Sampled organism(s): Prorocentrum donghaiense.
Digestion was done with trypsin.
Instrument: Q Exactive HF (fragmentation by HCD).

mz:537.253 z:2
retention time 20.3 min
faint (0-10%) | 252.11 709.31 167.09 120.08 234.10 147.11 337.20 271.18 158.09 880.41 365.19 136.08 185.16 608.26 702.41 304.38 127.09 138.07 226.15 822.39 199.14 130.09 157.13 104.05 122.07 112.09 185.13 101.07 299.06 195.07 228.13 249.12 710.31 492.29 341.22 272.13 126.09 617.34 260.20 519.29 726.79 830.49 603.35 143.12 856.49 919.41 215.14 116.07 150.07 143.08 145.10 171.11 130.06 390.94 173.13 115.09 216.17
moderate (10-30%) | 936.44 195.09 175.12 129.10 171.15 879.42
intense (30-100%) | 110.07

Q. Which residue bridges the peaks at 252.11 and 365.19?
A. Gap: 113.08 | Match: leucine or isoleucine (L/I) | Residue mass: 113.08

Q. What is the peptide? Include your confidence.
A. HGGITGMMNR (99%)

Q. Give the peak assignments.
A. 110.07: imm H, 936.44: y9, 195.09: b2, 175.12: y1, 879.42: y8, 252.11: b3, 709.31: y6, 167.09: a2, 234.10: b3-H2O, 337.20: a4, 158.09: y1-NH3, 365.19: b4, 608.26: y5, 822.39: y7, 104.05: imm M, 112.09: imm R-NH3, 228.13: internal GGI, 272.13: y2-NH3, 143.12: internal GI-CO, 919.41: y9-NH3, 215.14: internal IT, 171.11: internal GI

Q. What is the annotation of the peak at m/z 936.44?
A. m/z 936.44 is assigned as y9, that is, the last 9 residues (GGITGMMNR), charge 1+.

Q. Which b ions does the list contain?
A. b2, b3 and b4.

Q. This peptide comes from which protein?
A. Acetohydroxy-acid reductoisomerase (PCOR1329_LOCUS66283, A0ABN9WGG9, Prorocentrum cordatum), residues 117 to 126.

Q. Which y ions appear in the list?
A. y1, y5, y6, y7, y8 and y9.